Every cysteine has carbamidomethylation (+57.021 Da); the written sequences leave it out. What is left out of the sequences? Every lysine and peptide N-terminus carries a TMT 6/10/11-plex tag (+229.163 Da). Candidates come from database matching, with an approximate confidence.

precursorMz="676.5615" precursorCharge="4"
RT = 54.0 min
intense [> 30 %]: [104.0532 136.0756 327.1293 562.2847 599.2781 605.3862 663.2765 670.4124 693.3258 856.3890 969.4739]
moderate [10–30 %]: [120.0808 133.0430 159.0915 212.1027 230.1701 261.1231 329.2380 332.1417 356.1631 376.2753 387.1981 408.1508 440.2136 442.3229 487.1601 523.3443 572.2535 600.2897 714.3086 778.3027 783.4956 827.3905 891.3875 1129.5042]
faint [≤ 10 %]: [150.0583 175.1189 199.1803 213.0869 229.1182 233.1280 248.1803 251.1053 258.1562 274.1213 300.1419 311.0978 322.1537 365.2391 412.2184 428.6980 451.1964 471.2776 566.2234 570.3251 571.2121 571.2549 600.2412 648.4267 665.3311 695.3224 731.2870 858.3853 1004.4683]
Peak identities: 175.1189 is y1 +R, 322.1537 is y2 +M[Oxidation], 451.1964 is y3 +E, 566.2234 is y4 +D, 663.2765 is y5 +P, 332.1417 is y5^2, 778.3027 is y6 +D, 891.3875 is y7 +L, 1004.4683 is y8 +I, 562.2847 is b3 +TAC, 693.3258 is b4 +M, 856.3890 is b5 +Y, 969.4739 is b6 +I, 1129.5042 is b7 +C, 258.1562 is y2-CH4SO, 387.1981 is y3-CH4SO, 599.2781 is y5-CH4SO, 300.1419 is y5-CH4SO^2, 714.3086 is y6-CH4SO, 827.3905 is y7-CH4SO, 665.3311 is a4, 212.1027 is int PN, 213.0869 is int DP, 229.1182 is int DL, 274.1213 is int IC, 327.1293 is int PND, 440.2136 is int PNDL, 487.1601 is int CPND, 571.2549 is int PNDLM, 104.0532 is imm(M), 133.0430 is imm(C(cam)), 136.0756 is imm(Y), 230.1701 is intact tag
ID: TACMYICPNDLMILDPDEM[Oxidation]R
Reliability: 99%
Next best: n/a
Mods: oxidation on M19
Formula: C110[13C]4H184N27[15N]O37S5
Calculated mass: 2702.2085 Da
Error: +3.1 ppm
Cleavages seen: 13 of 19
Observed mass: 2702.217 Da
Stretches of unproven order: T1-C3, P8-M12

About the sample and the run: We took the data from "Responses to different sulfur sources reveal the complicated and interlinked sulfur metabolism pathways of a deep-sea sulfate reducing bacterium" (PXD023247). The sample under study is from Oceanidesulfovibrio marinus. Recorded for this sample: run type: fraction series; strain: CS1; material: cells. Protease used: trypsin. Note that the data were acquired on Q Exactive Plus with HCD fragmentation.